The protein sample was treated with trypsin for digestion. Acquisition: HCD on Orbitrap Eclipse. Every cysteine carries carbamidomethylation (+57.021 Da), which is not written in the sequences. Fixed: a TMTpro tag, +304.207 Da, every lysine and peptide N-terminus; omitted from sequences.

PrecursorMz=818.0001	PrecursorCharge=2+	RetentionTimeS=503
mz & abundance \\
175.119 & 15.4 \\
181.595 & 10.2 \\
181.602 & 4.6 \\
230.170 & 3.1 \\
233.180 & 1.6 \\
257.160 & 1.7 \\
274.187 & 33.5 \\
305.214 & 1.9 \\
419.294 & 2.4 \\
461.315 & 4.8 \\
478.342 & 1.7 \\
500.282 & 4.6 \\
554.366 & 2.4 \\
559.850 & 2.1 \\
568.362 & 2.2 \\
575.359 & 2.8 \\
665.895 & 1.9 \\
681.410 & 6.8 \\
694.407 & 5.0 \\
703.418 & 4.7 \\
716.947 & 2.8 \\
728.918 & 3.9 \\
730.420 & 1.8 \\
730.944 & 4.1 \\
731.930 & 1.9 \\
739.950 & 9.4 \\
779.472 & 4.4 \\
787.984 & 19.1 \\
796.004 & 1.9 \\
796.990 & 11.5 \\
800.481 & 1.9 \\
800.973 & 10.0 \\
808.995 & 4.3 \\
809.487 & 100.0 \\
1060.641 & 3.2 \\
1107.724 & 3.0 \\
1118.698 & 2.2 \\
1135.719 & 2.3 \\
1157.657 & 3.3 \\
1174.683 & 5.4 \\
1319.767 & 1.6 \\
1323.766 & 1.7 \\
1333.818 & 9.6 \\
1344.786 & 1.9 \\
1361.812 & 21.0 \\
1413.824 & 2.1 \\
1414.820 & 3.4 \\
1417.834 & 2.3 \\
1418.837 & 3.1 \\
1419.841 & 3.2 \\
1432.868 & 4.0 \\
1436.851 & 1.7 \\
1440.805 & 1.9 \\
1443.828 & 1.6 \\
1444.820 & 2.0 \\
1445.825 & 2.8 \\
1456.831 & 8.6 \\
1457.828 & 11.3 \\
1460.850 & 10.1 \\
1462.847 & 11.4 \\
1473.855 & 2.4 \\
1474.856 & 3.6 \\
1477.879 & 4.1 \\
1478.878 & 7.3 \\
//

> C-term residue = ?
R, arginine.

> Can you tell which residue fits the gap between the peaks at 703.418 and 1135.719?
The interval measures 432.301 and matches lysine (K) with a TMTpro tag, residue mass 432.302.

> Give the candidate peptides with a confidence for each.
RNQKPEVR
Estimated probability: 0.99

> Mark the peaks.
- 175.119: y1
- 274.187: y2
- 500.282: y4
- 1060.641: y6
- 1174.683: y7
- 461.315: b1
- 575.359: b2
- 703.418: b3
- 1135.719: b4
- 568.362: b4²⁺
- 1361.812: b6
- 681.410: b6²⁺
- 730.944: b7²⁺
- 257.160: y2-NH3
- 1157.657: y7-NH3
- 1118.698: b4-NH3
- 559.850: b4-NH3²⁺
- 1344.786: b6-NH3
- 1107.724: a4
- 1333.818: a6
- 808.995: p-H2O²⁺
- 809.487: p-NH3²⁺
- 305.214: cleaved tag

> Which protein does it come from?
Large ribosomal subunit protein eL24 (Rpl24, Q8BP67), residues 94 to 101.

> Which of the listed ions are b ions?
b1, b2, b3, b4, b6 and b7.